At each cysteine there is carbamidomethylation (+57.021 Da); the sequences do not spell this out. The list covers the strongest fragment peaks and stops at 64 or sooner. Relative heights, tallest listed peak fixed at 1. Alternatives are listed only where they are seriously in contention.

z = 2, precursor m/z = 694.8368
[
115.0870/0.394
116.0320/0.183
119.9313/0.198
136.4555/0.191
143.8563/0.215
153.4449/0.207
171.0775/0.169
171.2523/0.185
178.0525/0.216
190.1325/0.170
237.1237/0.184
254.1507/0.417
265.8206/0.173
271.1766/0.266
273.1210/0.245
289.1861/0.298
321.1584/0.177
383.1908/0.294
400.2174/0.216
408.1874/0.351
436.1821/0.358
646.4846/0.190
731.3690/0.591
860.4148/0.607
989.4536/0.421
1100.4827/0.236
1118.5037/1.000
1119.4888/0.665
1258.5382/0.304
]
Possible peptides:
  IR[Deamidated]EEEGNAAEAAK	possible, 40%
  none of these	possible, 60%
Precursor neutral mass: 1387.659 Da
Explained peaks: 254.15 is b2-NH3, 271.18 is b2, 289.19 is y3, 383.19 is b3-NH3, 400.22 is b3, 731.37 is y8, 860.41 is y9, 989.45 is y10, 1100.48 is b10, 1118.50 is y11, 1258.54 is y12-NH3

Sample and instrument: Proteolysis was carried out with trypsin. Fragmentation was carried out by HCD, with Q Exactive as the instrument.